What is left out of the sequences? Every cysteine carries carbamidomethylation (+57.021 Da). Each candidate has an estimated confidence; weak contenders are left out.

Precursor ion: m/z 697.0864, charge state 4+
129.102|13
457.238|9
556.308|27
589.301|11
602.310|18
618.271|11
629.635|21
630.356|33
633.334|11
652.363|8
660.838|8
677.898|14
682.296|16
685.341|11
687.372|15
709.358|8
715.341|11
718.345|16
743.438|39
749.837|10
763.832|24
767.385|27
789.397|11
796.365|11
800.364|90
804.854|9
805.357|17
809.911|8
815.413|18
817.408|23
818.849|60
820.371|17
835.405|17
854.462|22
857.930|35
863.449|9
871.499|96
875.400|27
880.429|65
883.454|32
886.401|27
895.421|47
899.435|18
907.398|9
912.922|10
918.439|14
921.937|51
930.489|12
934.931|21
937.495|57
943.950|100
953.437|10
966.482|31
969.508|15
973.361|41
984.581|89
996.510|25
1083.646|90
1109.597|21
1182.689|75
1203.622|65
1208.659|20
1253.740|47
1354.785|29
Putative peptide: unknown
Observed mass: 2784.316 Da

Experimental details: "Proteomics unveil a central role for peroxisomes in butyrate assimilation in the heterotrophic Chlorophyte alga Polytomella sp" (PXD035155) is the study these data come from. Sample origin: Polytomella sp. SAG 198.80. Cleaved with trypsin. Spectra from Q Exactive HF.